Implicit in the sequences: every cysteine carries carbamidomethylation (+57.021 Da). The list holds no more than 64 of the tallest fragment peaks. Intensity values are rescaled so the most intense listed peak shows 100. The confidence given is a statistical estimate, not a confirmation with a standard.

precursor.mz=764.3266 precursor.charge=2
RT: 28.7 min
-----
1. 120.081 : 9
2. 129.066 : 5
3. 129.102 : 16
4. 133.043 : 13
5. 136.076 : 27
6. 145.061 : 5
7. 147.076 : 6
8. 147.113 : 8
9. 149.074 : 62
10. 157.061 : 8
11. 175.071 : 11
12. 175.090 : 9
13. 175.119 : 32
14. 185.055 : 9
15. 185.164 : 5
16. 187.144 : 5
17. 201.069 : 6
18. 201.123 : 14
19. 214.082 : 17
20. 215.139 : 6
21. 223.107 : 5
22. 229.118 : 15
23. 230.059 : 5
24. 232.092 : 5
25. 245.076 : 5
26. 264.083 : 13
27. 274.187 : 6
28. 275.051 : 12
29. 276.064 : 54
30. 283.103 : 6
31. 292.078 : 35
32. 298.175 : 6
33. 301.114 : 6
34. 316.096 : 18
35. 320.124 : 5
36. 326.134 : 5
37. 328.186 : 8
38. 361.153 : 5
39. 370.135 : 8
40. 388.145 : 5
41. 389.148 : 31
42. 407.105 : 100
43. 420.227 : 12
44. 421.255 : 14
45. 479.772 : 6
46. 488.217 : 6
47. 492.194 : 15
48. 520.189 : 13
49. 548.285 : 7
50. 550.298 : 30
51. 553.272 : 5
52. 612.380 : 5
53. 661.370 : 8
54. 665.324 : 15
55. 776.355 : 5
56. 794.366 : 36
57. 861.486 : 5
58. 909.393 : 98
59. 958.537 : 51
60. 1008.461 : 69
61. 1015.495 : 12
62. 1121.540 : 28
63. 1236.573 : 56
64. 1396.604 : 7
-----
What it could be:
- MCDLVDEDEFVR (confidence 99%)
Theoretical neutral mass: 1526.6381 Da | Backbone bonds with an ion: 11 of 11 | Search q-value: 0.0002 | Protein match: Adenylosuccinate synthetase (purA, A3DK09) | Residues: 147-158 | Organism: Acetivibrio thermocellus | Measured neutral mass: 1526.639 Da
Annotated peaks:
-----
1. 120.081 : 9 "immonium F"
2. 129.066 : 5 "n/a"
3. 129.102 : 16 "n/a"
4. 133.043 : 13 "immonium C(cam)"
5. 136.076 : 27 "n/a"
6. 145.061 : 5 "n/a"
7. 147.076 : 6 "n/a"
8. 147.113 : 8 "n/a"
9. 149.074 : 62 "n/a"
10. 157.061 : 8 "n/a"
11. 175.071 : 11 "n/a"
12. 175.090 : 9 "n/a"
13. 175.119 : 32 "y1"
14. 185.055 : 9 "n/a"
15. 185.164 : 5 "n/a"
16. 187.144 : 5 "n/a"
17. 201.069 : 6 "n/a"
18. 201.123 : 14 "internal DL-28"
19. 214.082 : 17 "n/a"
20. 215.139 : 6 "n/a"
21. 223.107 : 5 "n/a"
22. 229.118 : 15 "internal DL"
23. 230.059 : 5 "n/a"
24. 232.092 : 5 "n/a"
25. 245.076 : 5 "internal DE"
26. 264.083 : 13 "a2"
27. 274.187 : 6 "y2"
28. 275.051 : 12 "n/a"
29. 276.064 : 54 "internal CD"
30. 283.103 : 6 "n/a"
31. 292.078 : 35 "b2"
32. 298.175 : 6 "n/a"
33. 301.114 : 6 "n/a"
34. 316.096 : 18 "n/a"
35. 320.124 : 5 "n/a"
36. 326.134 : 5 "n/a"
37. 328.186 : 8 "internal DLV"
38. 361.153 : 5 "n/a"
39. 370.135 : 8 "n/a"
40. 388.145 : 5 "n/a"
41. 389.148 : 31 "internal CDL"
42. 407.105 : 100 "b3"
43. 420.227 : 12 "n/a"
44. 421.255 : 14 "y3"
45. 479.772 : 6 "n/a"
46. 488.217 : 6 "internal CDLV"
47. 492.194 : 15 "a4"
48. 520.189 : 13 "b4"
49. 548.285 : 7 "n/a"
50. 550.298 : 30 "y4"
51. 553.272 : 5 "n/a"
52. 612.380 : 5 "n/a"
53. 661.370 : 8 "n/a"
54. 665.324 : 15 "y5"
55. 776.355 : 5 "y6-18"
56. 794.366 : 36 "y6"
57. 861.486 : 5 "n/a"
58. 909.393 : 98 "y7"
59. 958.537 : 51 "n/a"
60. 1008.461 : 69 "y8"
61. 1015.495 : 12 "n/a"
62. 1121.540 : 28 "y9"
63. 1236.573 : 56 "y10"
64. 1396.604 : 7 "y11"
-----
Probable co-eluting peptide: SSGSSYPSLLQCLK (2+), giving 147.113 (y1); 175.071 (b2); 232.092 (b3); 420.227 (y3); 548.285 (y4); 661.370 (y5); 861.486 (y7); 958.537 (y8)

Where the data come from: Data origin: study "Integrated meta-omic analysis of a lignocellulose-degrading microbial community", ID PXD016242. A cellulose-degrading, methane-producing microbial consortium (SEM1b) enriched from a biogas reactor was grown on spruce cellulose and sampled over its life cycle at eight time points in triplicate flasks. Metaproteomics, with metatranscriptomics and metabolomics, was used to estimate absolute protein and RNA levels and protein-to-RNA ratios per population over time. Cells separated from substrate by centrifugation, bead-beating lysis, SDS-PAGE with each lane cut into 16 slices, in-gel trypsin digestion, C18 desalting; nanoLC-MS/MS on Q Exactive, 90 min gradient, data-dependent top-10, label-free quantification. Recorded for this sample: organism: SEM1b microbial consortium (Ruminiclostridium thermocellum, Coprothermobacter proteolyticus, Methanothermobacter thermautotrophicus and others); material: cells from culture; medium: spruce cellulose medium; time: 13 h. The protease used was trypsin. Spectra were recorded on Q Exactive using HCD fragmentation.